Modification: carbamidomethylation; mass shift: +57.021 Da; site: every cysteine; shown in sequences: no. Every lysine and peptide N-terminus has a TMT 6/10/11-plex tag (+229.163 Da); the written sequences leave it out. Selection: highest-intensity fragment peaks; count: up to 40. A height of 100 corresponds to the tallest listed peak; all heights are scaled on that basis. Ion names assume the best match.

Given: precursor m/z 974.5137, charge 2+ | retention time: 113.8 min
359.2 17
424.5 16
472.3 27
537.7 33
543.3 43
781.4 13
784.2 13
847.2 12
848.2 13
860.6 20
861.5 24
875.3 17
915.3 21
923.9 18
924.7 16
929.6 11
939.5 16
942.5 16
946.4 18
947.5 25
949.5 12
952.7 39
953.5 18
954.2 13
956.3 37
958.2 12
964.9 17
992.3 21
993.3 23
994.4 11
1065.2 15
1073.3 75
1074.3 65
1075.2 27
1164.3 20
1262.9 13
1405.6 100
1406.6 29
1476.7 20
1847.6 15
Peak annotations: 359.2 b1; 472.3 b2; 543.3 b3; 1405.6 y14; 1406.6 y14 iso1; 1476.7 y15
Hits:
1) ELAPGSPIASVSFGACR (confidence 90%)
Elemental formula: C82[13C]4H139N22[15N]O26S
Theoretical neutral mass: 1947.0087 Da
Precursor mass error: +2.1 ppm
Organism: Homo sapiens

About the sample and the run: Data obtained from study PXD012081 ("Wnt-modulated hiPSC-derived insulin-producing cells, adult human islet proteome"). Sample from Homo sapiens. Conditions of this sample: run type: fraction series; material: hiPSC-derived pancreatic endocrine cells and adult pancreatic islets (mixed in TMT pool); extract: basic pH reversed-phase peptide fraction. Peptides were produced with trypsin as the protease. Recorded with CID fragmentation (instrument: Orbitrap Fusion). The fragment scans are low resolution (about ±0.5 m/z).